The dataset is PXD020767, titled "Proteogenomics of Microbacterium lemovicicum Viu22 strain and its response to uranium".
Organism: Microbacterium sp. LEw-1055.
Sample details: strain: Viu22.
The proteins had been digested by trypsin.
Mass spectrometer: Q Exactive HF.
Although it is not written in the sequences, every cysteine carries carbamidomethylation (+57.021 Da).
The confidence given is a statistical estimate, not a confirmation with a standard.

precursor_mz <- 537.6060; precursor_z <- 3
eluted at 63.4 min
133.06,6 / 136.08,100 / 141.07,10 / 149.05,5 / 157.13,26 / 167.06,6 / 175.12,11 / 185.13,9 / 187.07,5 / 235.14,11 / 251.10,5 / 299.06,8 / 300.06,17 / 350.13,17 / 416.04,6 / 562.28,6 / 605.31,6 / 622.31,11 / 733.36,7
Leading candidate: ADYVLAIDQGTTSTR
Confidence: 0.90
Other possibilities: none found
Modifications: none; Elemental formula: C68H111N19O26; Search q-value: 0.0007; From protein: Glycerol kinase (glpK, A0A147EXN0); Measured neutral mass: 1609.796 Da
Peak annotations:
133.06,6 = unassigned / 136.08,100 = immonium Y / 141.07,10 = unassigned / 149.05,5 = unassigned / 157.13,26 = internal-LA-CO / 167.06,6 = unassigned / 175.12,11 = y1 / 185.13,9 = internal-LA / 187.07,5 = b2 / 235.14,11 = unassigned / 251.10,5 = unassigned / 299.06,8 = unassigned / 300.06,17 = unassigned / 350.13,17 = b3 / 416.04,6 = unassigned / 562.28,6 = b5 / 605.31,6 = unassigned / 622.31,11 = y6 / 733.36,7 = unassigned